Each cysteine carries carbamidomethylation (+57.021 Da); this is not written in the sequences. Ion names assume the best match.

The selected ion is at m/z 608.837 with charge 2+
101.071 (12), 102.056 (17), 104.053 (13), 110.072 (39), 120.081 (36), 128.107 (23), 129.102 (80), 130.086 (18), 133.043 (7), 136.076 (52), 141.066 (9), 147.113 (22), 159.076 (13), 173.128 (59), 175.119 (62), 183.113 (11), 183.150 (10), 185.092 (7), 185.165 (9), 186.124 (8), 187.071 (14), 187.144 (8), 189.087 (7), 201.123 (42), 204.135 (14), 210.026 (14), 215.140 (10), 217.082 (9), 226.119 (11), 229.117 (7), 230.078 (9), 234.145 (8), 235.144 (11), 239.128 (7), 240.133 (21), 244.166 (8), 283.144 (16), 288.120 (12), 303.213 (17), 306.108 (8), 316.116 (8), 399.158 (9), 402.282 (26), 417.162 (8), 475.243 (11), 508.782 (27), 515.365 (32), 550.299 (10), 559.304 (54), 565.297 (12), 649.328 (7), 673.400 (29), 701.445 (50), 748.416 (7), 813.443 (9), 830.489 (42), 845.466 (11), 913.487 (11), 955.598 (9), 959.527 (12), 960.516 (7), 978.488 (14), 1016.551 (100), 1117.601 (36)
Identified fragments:
immonium E: 102.056
internal TG-H2O: 141.066
internal TG: 159.076
a2: 173.128
y1: 175.119
b2-H2O: 183.113
internal GE: 187.071
b2: 201.123
b3-H2O: 240.133
internal TGE: 288.120
y2: 303.213
internal GEE: 316.116
y3: 402.282
internal TGEE: 417.162
y8++: 508.782
y4: 515.365
y9-H2O++: 550.299
y9++: 559.304
y5: 701.445
y6: 830.489
y7: 959.527
y8: 1016.551
y9: 1117.601
Best match: VTGEEWLVKR
Est. probability: 0.99
Formula: C55H89N15O16; Calculated mass: 1215.6612 Da; Matched intensity: 52%; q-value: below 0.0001; Measured neutral mass: 1215.659 Da

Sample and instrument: Sample species: Dreissena rostriformis bugensis. Digestion was done with trypsin. The spectra were recorded on Q Exactive HF-X.